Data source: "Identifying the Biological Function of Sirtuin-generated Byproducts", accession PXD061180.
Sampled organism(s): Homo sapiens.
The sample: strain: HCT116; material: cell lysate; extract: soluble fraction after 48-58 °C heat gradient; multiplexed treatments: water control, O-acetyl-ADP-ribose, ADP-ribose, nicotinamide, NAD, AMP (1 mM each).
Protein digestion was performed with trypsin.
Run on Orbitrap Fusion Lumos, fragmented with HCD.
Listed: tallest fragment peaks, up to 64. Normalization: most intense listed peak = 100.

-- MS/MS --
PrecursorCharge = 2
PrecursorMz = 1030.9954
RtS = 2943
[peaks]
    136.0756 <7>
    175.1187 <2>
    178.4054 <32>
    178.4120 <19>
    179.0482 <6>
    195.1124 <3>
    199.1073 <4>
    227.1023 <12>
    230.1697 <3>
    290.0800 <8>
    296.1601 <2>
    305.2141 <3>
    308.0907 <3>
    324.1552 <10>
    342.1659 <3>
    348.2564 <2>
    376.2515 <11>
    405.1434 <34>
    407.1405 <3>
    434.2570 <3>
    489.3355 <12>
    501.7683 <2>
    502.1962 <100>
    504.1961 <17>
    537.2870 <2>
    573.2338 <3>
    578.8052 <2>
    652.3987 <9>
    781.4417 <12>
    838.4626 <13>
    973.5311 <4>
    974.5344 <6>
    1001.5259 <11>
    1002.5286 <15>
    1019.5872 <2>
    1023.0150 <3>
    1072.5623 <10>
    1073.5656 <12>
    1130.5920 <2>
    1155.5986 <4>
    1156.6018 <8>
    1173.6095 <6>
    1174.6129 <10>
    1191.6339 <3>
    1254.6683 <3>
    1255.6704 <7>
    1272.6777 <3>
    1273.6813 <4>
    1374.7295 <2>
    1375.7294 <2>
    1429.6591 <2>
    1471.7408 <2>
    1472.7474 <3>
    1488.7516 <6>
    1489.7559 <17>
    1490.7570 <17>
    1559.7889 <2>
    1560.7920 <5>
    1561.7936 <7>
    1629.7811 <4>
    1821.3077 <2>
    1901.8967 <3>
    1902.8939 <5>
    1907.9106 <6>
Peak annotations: 179.0482 [y1 +C[Carbamidomethyl]]; 308.0907 [y2 +E]; 405.1434 [y3 +P]; 502.1962 [y4 +P]; 573.2338 [y5 +A]; 376.2515 [b1 +[TMTpro]-A]; 489.3355 [b2 +L]; 652.3987 [b3 +Y]; 781.4417 [b4 +E]; 838.4626 [b5 +G]; 1001.5259 [b6 +Y]; 1072.5623 [b7 +A]; 1173.6095 [b8 +T]; 1272.6777 [b9 +V]; 1488.7516 [b11 +TD]; 1559.7889 [b12 +A]; 290.0800 [y2-H2O]; 1155.5986 [b8-H2O]; 1254.6683 [b9-H2O]; 348.2564 [a1]; 973.5311 [a6]; 195.1124 [internal PP]; 199.1073 [internal PE-CO]; 227.1023 [internal PE]; 324.1552 [internal PPE]; 136.0756 [imm. Y]; 305.2141 [whole tag]; 1073.5656 [b7 isotope]; 1273.6813 [b9 isotope]
What it could be:
- [TMTpro]-ALYEGYATVTDAPPEC[Carbamidomethyl], probability 99%
Modifications: a TMTpro tag on the N-terminus and carbamidomethylation on C16; Molecular formula: C85[13C]7H138N18[15N]2O31S; Calculated monoisotopic mass: 2059.9733 Da; Share of listed intensity explained: 59%; Bonds covered: 14 of 15; Source protein: Dipeptidyl peptidase 3 (DPP3, Q9NY33); Location: 639-654